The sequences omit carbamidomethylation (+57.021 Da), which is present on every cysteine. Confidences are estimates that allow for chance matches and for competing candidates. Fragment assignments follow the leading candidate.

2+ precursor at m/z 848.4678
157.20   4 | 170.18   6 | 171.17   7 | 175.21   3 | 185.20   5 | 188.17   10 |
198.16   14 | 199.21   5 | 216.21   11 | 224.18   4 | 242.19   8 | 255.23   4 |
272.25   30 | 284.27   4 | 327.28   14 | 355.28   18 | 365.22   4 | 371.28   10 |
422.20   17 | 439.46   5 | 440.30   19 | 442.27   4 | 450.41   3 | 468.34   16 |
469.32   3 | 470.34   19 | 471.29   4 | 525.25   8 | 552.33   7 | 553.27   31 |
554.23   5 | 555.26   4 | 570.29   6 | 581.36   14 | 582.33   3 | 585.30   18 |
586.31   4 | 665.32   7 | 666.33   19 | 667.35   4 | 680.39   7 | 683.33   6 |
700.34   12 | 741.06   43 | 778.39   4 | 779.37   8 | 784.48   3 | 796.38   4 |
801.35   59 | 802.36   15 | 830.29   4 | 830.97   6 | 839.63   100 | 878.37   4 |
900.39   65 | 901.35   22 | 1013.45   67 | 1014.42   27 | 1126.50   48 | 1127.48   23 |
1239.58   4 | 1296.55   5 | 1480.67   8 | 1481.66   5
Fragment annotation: y1-H2O (157.20); y1 (175.21); a2 (188.17); b2-H2O (198.16); b2 (216.21); y2-NH3 (255.23); y2 (272.25); y3 (371.28); b5-NH3 (440.30); y4 (470.34); y4 iso1 (471.29); b6-H2O (552.33); b6-NH3 (553.27); b6-NH3 iso1 (554.23); b6 (570.29); y5 (585.30); y5 iso1 (586.31); b7-H2O (665.32); b7-NH3 (666.33); b7-NH3 iso1 (667.35); y6 (700.34); y14++ (741.06); b8-H2O (778.39); b8-NH3 (779.37); b8 (796.38); y7 (801.35); y7 iso1 (802.36); precursor-H2O++ (839.63); b9-NH3 (878.37); y8 (900.39); y8 iso1 (901.35); y9 (1013.45); y9 iso1 (1014.42); y10 (1126.50); y10 iso1 (1127.48); y11 (1239.58); y12 (1296.55); y14 (1480.67); y14 iso1 (1481.66)
Putative peptide: QSPSGLLLVTDDVVPR (0.99)
Chemical formula: C74H126N20O25; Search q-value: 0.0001; Neutral mass: 1694.921 Da; Residues whose order the peaks leave open: Q1-S2, P3-S4

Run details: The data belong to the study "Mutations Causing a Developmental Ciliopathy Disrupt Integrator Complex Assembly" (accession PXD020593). The study's record names Drosophila melanogaster and Homo sapiens. The proteins had been digested by trypsin. Spectra from Orbitrap Fusion. Fragment tolerance: 0.5 m/z.